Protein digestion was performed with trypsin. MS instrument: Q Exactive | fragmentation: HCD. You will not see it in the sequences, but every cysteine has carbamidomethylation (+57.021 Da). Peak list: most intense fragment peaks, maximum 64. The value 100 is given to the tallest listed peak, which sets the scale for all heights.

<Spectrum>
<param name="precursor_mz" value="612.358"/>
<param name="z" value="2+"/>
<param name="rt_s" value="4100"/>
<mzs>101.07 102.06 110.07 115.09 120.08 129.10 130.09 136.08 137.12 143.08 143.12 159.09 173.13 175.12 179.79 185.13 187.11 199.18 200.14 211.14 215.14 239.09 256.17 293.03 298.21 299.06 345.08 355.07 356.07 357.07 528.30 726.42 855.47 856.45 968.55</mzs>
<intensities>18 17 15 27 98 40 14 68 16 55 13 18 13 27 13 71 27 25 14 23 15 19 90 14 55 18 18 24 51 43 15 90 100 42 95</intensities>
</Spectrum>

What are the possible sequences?
AALLELWELR[+10.0083] - 99%

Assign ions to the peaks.
855.47 (y6); 968.55 (y7); 726.42 (y5); 256.17 (b3); 185.13 (y1); 143.08 (b2); 298.21 (y2); 115.09 (a2); 159.09 (W immonium); 102.06 (E immonium)

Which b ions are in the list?
b2 and b3.

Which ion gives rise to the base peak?
For m/z 855.47, the assignment is y6: the last 6 residues (ELWELR), charge 1+.

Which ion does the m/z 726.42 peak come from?
The peak at m/z 726.42 is y5: the last 5 residues (LWELR), charge 1+.